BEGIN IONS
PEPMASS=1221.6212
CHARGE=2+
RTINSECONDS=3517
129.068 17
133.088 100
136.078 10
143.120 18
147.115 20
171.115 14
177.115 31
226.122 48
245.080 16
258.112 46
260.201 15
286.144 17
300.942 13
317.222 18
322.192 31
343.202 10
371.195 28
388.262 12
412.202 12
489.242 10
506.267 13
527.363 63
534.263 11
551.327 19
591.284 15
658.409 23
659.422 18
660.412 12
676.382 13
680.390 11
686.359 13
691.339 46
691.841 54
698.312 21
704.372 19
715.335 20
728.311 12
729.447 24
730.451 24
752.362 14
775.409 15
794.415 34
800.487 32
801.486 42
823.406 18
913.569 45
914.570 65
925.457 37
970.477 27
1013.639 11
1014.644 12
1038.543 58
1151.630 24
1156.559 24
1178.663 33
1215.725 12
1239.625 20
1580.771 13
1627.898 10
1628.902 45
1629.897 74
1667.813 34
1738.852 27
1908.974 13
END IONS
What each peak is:
- 147.12: y1
- 260.20: y2
- 388.26: y3
- 551.33: y4
- 794.42: y6
- 925.46: y7
- 1038.54: y8
- 1151.63: y9
- 1580.77: y13
- 1667.81: y14
- 1738.85: y15
- 1908.97: y17
- 129.07: b2
- 258.11: b3
- 371.20: b4
- 534.26: b5
- 591.28: b6
- 704.37: b7
- 775.41: b8
- 686.36: b7-H2O
- 343.20: a4
- 506.27: a5
- 136.08: Imm-Y
Candidates, best first:
#1 GAELYGLASDDQAILMNEYQLK (very likely)
Molecular formula: C107H168N26O37S; Precursor error: +20.2 ppm; Explained intensity: 30%; Species: Carnobacterium divergens; Order not fixed by the main ion series: G1-A2, D10-A13, N17-E18

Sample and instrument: The sample: material: bacterial cells; medium: meat simulation medium; time: exponential growth phase. For digestion, trypsin was used. Run on Q Exactive HF-X, fragmented with HCD.